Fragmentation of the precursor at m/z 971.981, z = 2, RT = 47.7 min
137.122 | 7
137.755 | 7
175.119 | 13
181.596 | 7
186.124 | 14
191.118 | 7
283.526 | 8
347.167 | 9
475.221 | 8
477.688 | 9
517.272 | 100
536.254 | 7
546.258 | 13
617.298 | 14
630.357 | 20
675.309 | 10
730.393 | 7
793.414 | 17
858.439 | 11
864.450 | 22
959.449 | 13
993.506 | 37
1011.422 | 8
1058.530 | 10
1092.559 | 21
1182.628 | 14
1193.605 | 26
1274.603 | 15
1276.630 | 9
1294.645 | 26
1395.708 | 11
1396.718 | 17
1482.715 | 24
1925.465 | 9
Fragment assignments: 175.119 = y1 +R, 517.272 = y5, 630.357 = y6 +I, 793.414 = y7 +Y, 864.450 = y8 +A, 993.506 = y9 +E, 1092.559 = y10 +V, 1193.605 = y11 +T, 1294.645 = y12 +T, 1395.708 = y13 +T, 1482.715 = y14 +S, 1276.630 = y12-H2O, 191.118 = a2, 1396.718 = y13 13C
Assignment: FAGGQSTTTVEAYIPTSGR, high, 99%
PTMs: none
Chemical formula: C84H131N23O30
Monoisotopic mass: 1941.9432 Da
Explained intensity: 63%
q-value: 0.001
From protein: Glutamyl-prolyl tRNA synthetase (CAUS1442_LOCUS8080, A0A7R9ZN36)
Residues: 6-24
Taxon: Craspedostauros australis
Measured neutral mass: 1941.947 Da
Order not fixed by the main ion series: F1-Q5, P15-G18

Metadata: Sample species: Craspedostauros australis. Sample conditions: material: frustule (cell wall) extract. Proteins were digested with trypsin. The measurements were made on Q Exactive HF.